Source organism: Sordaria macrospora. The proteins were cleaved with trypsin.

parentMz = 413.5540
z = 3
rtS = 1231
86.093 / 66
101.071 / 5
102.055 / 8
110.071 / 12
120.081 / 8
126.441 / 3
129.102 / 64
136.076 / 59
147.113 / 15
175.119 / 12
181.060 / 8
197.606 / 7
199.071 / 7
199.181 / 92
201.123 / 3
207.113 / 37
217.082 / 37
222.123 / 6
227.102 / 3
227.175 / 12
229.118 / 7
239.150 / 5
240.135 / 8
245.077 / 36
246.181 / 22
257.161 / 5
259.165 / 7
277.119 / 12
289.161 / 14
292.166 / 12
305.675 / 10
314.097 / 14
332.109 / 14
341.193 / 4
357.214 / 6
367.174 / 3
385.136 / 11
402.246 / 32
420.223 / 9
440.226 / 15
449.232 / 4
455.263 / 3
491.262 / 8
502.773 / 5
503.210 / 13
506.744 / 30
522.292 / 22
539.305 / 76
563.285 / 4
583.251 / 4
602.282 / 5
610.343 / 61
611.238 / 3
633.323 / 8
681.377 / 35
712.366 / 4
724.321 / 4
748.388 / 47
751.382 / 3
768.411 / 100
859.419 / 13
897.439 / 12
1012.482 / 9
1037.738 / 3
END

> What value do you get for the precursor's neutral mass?
1237.640 Da, which is the difference m/z − 1.00728 multiplied by 3.

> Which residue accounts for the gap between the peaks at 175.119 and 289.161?
Delta = 114.042; match: asparagine (N) (residue mass 114.043).

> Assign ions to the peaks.
102.055 immonium E, 110.071 immonium H, 175.119 y1, 199.071 int. ES-H2O, 199.181 a2, 201.123 int. ID-CO, 217.082 int. ES, 227.175 b2, 229.118 int. ID, 245.077 int. DE, 289.161 y2, 305.675 y5++, 314.097 int. DES-H2O, 332.109 int. DES, 341.193 y6++, 367.174 int. SAAH, 402.246 y3, 440.226 y8-H2O++, 449.232 y8++, 506.744 y9++, 539.305 y4, 563.285 y10++, 610.343 y5, 681.377 y6, 751.382 y7-NH3, 768.411 y7, 1012.482 y9

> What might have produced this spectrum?
LIDESAAHLNR - 99%